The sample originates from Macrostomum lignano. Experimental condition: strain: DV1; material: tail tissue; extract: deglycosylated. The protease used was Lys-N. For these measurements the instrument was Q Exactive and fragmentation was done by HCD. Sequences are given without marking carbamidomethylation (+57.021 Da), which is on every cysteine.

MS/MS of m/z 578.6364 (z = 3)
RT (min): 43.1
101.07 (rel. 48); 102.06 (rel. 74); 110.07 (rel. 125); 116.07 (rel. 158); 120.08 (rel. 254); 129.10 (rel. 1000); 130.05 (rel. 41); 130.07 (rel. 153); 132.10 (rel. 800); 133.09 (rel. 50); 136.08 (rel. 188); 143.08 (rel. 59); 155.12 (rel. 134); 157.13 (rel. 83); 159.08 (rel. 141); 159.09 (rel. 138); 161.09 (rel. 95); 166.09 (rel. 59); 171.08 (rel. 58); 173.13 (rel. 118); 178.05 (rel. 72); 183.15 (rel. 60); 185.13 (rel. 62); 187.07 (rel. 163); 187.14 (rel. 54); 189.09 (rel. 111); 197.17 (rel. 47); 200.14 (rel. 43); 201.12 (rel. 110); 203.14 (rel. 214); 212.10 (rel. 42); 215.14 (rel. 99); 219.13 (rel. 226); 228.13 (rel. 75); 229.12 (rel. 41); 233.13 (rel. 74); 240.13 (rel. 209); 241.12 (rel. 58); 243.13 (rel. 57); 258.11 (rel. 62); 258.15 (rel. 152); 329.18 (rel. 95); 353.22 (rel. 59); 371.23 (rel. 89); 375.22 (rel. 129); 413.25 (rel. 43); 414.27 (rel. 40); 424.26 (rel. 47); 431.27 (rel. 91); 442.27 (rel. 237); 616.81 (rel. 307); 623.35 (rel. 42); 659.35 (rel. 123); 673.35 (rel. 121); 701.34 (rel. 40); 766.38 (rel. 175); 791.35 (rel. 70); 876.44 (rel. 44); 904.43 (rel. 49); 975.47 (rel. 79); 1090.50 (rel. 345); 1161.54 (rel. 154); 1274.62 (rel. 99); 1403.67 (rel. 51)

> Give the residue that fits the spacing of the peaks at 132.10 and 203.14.
gap=71.04; residue=alanine (A); residue mass=71.04

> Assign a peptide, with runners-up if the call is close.
KELAPYERMNIADAL [0.99]

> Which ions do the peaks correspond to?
{"imm E": 102.06, "y1": 132.10, "imm Y": 136.08, "y2-H2O": 185.13, "y2": 203.14, "b2-H2O": 240.13, "b2-NH3": 241.12, "ADA internal": 258.11, "b2": 258.15, "b3-H2O": 353.22, "b3": 371.23, "a4": 414.27, "b4-H2O": 424.26, "b4": 442.27, "b10++": 616.81, "b11++": 673.35, "b13++": 766.38, "PYERMN internal": 791.35, "y11-H2O": 1274.62}

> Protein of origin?
cAMP-dependent protein kinase type II regulatory subunit (BOX15_Mlig011871g1, A0A267DR91), residues 250 to 264 (shared; other genes: 1).

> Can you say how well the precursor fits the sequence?
Calc. m/z 578.6345, error +3.2 ppm.

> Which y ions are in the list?
y1 and y2.